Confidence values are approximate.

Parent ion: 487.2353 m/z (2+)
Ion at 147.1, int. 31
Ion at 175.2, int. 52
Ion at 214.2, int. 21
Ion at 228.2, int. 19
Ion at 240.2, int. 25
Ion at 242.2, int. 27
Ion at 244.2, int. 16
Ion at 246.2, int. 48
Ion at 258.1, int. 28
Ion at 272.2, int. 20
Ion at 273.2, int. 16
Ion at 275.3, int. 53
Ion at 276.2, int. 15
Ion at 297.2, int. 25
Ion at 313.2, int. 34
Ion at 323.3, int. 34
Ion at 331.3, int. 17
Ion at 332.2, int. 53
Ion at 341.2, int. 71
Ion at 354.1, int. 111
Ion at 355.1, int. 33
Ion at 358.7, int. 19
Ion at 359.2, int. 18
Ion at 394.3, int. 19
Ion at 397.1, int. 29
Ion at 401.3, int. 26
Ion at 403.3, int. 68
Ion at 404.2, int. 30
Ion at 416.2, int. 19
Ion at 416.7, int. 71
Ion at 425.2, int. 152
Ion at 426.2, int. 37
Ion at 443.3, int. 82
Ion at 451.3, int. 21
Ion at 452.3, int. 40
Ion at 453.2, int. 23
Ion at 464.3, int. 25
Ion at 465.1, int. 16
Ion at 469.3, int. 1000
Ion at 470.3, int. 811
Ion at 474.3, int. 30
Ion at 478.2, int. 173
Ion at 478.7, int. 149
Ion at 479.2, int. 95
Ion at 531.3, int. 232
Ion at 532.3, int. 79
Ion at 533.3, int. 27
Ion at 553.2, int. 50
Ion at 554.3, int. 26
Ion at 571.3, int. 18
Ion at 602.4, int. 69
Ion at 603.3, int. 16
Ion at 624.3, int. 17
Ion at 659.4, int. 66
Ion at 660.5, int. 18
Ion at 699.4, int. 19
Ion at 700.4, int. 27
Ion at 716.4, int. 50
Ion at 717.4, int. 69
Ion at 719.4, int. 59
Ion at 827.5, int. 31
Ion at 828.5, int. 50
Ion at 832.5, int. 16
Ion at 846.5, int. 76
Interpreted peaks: y(1) at 147.1, y(3) at 275.3, y(4) at 332.2, y(5) at 403.3, y(6) at 474.3, y(7) at 531.3, y(8) at 602.4, y(9) at 659.4, y(10) at 716.4, b(3) at 258.1, b(6) at 443.3, b(8) at 571.3, b(3)-H2O at 240.2, b(4)-H2O at 297.2, b(5)-H2O at 354.1, b(6)-H2O at 425.2, b(8)-H2O at 553.2, p-H2O²⁺ at 478.2, b(5)-H2O+i at 355.1, b(6)-H2O+i at 426.2, y(7)+i at 532.3, y(8)+i at 603.3, y(9)+i at 660.5
Top hit: EGAGGAGAAGGAK
Probability: 0.99
Modifications: none; Explained intensity: 32%; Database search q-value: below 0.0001; From protein: 40S ribosomal protein S26 (AB1Y20_000551, A0AB34K530); Protein positions: 140-152; Organism: Prymnesium parvum; Order taken from the database: E1-A3, G11-A12

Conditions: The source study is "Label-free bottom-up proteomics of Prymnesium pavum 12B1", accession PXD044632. Organism of origin: Prymnesium parvum. Conditions of this sample: strain: 12B1; material: lyophilized cell pellet; extract: tryptic peptides (urea/SDS lysate). The sample was digested using trypsin. Tandem mass spectra were obtained on Orbitrap Fusion by means of CID fragmentation. The fragment scans are low resolution (about ±0.5 m/z).